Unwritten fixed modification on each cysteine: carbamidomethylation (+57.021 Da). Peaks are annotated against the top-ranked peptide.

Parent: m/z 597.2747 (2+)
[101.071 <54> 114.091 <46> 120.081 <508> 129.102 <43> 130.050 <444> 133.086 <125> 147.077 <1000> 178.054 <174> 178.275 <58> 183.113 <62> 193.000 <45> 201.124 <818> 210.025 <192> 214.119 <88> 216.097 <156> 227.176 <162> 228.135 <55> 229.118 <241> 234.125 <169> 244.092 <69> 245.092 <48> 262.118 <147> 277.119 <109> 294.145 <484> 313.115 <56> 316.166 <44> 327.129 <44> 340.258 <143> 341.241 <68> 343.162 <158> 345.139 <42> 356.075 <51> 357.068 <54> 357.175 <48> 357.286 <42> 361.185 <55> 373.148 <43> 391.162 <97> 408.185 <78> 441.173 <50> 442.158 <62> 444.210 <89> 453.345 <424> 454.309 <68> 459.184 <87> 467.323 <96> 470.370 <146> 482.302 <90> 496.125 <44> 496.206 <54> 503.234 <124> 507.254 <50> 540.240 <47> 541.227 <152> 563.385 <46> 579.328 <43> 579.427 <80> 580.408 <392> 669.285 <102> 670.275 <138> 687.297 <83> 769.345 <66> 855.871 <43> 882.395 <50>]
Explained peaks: 147.077 (y(1)); 201.124 (a(2)); 120.081 (F immonium); 294.145 (y(2)); 130.050 (y(1)-NH3); 229.118 (b(2)); 234.125 (int NF-CO); 343.162 (b(3)); 216.097 (int NT); 541.227 (b(5)-H2O); 262.118 (int NF); 670.275 (b(7)-NH3); 277.119 (y(2)-NH3); 669.285 (b(7)-H2O); 391.162 (y(3)-NH3); 444.210 (b(4)); 214.119 (int VN); 687.297 (b(7)); 408.185 (y(3)); 244.092 (int DGA); 769.345 (b(8)-NH3); 228.135 (int IN); 361.185 (int VNF); 101.071 (Q immonium); 507.254 (y(4)); 882.395 (b(9)-H2O); 345.139 (int TDGA)
Possible peptides:
1. DINTDGAVNFQ, probability 99%
Modified residues: none; Chemical formula: C50H76N14O20; Theoretical neutral mass: 1192.5360 Da; Precursor mass error: -1.0 ppm; Matched intensity: 61%; From protein: Protein S100-A8 (S100A8, P05109); Protein positions: 59-69; Protein's organism: Homo sapiens; Measured neutral mass: 1192.535 Da; Specificity: one end was not made by the enzyme

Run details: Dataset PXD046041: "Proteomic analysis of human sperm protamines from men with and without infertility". The analysed material came from Homo sapiens. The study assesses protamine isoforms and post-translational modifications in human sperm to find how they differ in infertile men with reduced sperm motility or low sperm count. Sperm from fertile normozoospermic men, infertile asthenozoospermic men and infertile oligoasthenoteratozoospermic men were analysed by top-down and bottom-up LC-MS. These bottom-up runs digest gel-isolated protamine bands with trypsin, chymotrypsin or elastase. The proteins had been digested by chymotrypsin. Data acquired on Orbitrap Fusion Lumos.